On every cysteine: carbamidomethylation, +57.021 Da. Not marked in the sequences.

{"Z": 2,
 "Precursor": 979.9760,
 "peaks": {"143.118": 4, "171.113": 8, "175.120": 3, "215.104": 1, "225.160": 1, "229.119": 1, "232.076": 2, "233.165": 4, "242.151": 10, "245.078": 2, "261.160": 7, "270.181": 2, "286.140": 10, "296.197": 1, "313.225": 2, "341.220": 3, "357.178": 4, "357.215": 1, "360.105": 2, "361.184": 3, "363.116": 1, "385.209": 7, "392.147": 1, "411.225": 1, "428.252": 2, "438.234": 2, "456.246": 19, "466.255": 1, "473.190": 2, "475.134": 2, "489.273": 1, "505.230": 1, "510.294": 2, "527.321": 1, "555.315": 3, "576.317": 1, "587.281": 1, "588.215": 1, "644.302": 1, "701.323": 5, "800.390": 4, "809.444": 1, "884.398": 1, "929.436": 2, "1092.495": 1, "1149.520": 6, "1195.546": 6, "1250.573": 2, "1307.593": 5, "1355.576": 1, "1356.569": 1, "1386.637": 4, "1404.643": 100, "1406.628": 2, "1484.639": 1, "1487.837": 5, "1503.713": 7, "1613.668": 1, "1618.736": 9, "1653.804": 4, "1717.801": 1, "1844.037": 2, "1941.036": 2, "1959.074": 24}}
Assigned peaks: y1 +R at 175.120, y3 +GE at 361.184, y5 +PE at 587.281, y6 +G at 644.302, y7 +G at 701.323, y8 +V at 800.390, y9 +E at 929.436, y10 +Y at 1092.495, y11 +G at 1149.520, y12 +T at 1250.573, y13 +G at 1307.593, y14 +P at 1404.643, y15 +V at 1503.713, y16 +D at 1618.736, y17 +V at 1717.801, b2 +AV at 171.113, b3 +A at 242.151, b4 +V at 341.220, b5 +D at 456.246, b6 +V at 555.315, y14-H2O at 1386.637, b5-H2O at 438.234, a2 at 143.118, a4 at 313.225, a5 at 428.252, a6 at 527.321, VD internal at 215.104, EV internal at 229.119, VAV internal at 270.181, AVD internal at 286.140, VAVD internal at 385.209, VDVP internal at 411.225
Peptide call: AVAVDVPGTGYEVGGPEGER
Confidence: near certain, 99%
PTMs: none
Elemental formula: C84H131N23O31
Mass error: -0.4 ppm
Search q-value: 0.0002
Protein: Adenosylcobinamide kinase (cobU2, A0ABY3Z803)
Position in protein: 108-127
Stretches of unproven order: A1-V2, P16-E17, G18-E19

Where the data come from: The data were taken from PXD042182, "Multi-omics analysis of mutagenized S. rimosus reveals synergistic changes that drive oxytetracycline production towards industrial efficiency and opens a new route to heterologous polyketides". Source organism: Streptomyces rimosus subsp. rimosus. The sample: material: cells. Cleavage enzyme: trypsin. Recorded on Q Exactive HF. Multiply charged fragments may be listed at their singly charged m/z, since the data were charge-deconvoluted.